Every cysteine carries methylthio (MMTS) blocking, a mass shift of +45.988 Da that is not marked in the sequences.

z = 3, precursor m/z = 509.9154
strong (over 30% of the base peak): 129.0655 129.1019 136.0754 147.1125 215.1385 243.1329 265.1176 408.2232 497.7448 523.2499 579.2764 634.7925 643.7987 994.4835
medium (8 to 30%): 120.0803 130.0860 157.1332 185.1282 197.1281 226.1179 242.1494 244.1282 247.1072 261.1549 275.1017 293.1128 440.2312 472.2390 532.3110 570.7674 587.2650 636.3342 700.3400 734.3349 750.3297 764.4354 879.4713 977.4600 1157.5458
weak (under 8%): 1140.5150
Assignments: 120.0803 = Imm-F, 129.0655 = b2+, 129.1019 = y1-H2O+, 130.0860 = y1-NH3+, 136.0754 = Imm-Y, 147.1125 = y1+, 157.1332 = internal-AL-CO, 185.1282 = internal-AL, 215.1385 = internal-LE-CO, 242.1494 = b3+, 243.1329 = internal-LE, 244.1282 = y2-NH3+, 261.1549 = y2+, 265.1176 = internal-EY-CO, 275.1017 = internal-EY-H2O, 293.1128 = internal-EY, 408.2232 = y3+, 440.2312 = y7++, 472.2390 = internal-N(+0.98)DKI, 497.7448 = y8++, 523.2499 = y4+, 570.7674 = y9-NH3++, 579.2764 = y9++, 634.7925 = y10-H2O++, 636.3342 = y5+, 643.7987 = y10++, 700.3400 = y11++, 764.4354 = y6+, 977.4600 = y8-NH3+, 994.4835 = y8+, 1140.5150 = y9-NH3+, 1157.5458 = y9+
Possible sequences:
- GALEYN(+0.98)DKIDFNK: 98%
Modified residues: deamidation on N6; Elemental formula: C68H102N16O24; Intensity explained: 90%; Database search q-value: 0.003; Observed mass: 1526.724 Da; Order taken from the database: G1-A2

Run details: Enzyme: trypsin. Method used for fragmentation: HCD.